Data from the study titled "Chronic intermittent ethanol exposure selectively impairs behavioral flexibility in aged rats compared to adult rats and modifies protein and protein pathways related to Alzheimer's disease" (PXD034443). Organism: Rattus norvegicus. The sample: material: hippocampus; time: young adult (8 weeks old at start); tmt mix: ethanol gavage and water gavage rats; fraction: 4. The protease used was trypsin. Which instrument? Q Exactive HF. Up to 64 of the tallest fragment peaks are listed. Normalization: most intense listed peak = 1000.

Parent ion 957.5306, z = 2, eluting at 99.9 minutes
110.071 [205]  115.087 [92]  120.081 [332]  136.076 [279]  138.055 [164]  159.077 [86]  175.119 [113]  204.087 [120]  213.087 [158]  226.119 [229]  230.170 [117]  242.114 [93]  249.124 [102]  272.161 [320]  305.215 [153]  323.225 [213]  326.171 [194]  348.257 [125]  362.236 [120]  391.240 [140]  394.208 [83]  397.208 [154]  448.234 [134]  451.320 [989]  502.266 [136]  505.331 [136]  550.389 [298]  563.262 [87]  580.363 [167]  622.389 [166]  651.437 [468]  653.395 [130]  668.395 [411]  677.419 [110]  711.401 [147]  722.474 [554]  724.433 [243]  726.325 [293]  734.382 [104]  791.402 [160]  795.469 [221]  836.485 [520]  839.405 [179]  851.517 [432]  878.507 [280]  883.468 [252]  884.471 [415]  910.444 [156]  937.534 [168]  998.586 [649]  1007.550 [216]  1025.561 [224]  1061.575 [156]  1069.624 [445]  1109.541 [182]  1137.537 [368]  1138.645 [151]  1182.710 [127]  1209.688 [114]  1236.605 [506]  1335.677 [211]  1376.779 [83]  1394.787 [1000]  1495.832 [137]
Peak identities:
y_1 +K(tmtpro)	451.32
y_2 +V	550.39
y_3 +T	651.44
y_4 +A	722.47
y_5 +E	851.52
y_6 +F	998.59
y_7 +A	1069.62
y_8 +L	1182.71
y_10 +PD	1394.79
y_11 +T	1495.83
b_2 +TG	159.08
b_3 +L	272.16
y_10-H2O	1376.78
b_5-H2O	502.27
internal PD	213.09
internal FT	249.12
internal PDL	326.17
internal PDLA	397.21
F immonium	120.08
cleaved tag	305.22
Best candidate: TGLFTPDLAFEATVK(tmtpro), almost certain, 99%
Mods: a TMTpro tag on K15; Elemental formula: C83[13C]7H141N17[15N]2O26; Precursor mass error: -0.2 ppm; Cleavages seen: 12 of 14; Precursor neutral mass: 1913.047 Da